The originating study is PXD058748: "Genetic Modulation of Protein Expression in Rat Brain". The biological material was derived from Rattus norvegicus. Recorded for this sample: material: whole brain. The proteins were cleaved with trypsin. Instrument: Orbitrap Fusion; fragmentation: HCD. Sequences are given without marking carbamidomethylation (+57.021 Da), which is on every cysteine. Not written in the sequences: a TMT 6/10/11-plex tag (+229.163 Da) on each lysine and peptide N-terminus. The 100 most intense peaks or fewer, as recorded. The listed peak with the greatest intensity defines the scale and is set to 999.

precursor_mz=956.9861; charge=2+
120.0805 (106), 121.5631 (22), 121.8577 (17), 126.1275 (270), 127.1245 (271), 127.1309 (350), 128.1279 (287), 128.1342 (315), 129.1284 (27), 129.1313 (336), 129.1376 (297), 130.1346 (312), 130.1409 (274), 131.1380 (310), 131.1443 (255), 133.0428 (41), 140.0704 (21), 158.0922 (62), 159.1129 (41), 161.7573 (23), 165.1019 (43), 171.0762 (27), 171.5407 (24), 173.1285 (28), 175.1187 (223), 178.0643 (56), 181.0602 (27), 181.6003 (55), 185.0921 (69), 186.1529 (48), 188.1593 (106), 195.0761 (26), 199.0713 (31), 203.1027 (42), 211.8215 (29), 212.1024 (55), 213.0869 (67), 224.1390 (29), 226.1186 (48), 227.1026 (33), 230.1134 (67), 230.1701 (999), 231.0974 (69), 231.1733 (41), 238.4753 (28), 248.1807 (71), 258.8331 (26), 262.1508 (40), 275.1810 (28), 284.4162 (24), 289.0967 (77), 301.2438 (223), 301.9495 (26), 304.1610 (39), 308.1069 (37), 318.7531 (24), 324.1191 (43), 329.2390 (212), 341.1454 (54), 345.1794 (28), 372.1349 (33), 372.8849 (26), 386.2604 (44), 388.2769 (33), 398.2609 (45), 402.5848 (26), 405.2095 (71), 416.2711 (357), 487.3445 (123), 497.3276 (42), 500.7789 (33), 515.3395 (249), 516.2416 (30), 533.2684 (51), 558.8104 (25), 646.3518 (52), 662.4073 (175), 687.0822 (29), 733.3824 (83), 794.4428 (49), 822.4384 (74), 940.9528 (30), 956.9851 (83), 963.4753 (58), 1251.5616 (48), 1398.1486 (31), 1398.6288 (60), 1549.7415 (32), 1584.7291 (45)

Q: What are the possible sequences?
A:
  VSVFCQTESIQTER | confident

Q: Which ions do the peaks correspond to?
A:
* 175.1187 = y1 +R
* 304.1610 = y2 +E
* 405.2095 = y3 +T
* 533.2684 = y4 +Q
* 646.3518 = y5 +I
* 733.3824 = y6 +S
* 963.4753 = y8 +TE
* 1251.5616 = y10 +CQ
* 1398.6288 = y11 +F
* 1584.7291 = y13 +SV
* 329.2390 = b1 +V
* 416.2711 = b2 +S
* 515.3395 = b3 +V
* 662.4073 = b4 +F
* 822.4384 = b5 +C
* 158.0922 = y1-NH3
* 516.2416 = y4-NH3
* 398.2609 = b2-H2O
* 497.3276 = b3-H2O
* 301.2438 = a1
* 388.2769 = a2
* 487.3445 = a3
* 794.4428 = a5
* 956.9851 = precursor^2+
* 203.1027 = internal TE-CO
* 212.1024 = internal QT-H2O
* 213.0869 = internal TE-H2O
* 230.1134 = internal QT
* 231.0974 = internal TE
* 289.0967 = internal CQ
* 308.1069 = internal FC
* 120.0805 = immonium F
* 133.0428 = immonium C(cam)
* 230.1701 = cleaved tag
* 126.1275 = tag reporter
* 127.1245 = tag reporter
* 127.1309 = tag reporter
* 128.1279 = tag reporter
* 128.1342 = tag reporter
* 129.1284 = tag reporter
* 129.1313 = tag reporter
* 129.1376 = tag reporter
* 130.1346 = tag reporter
* 130.1409 = tag reporter
* 131.1380 = tag reporter
* 131.1443 = tag reporter
* 231.1733 = cleaved tag M+1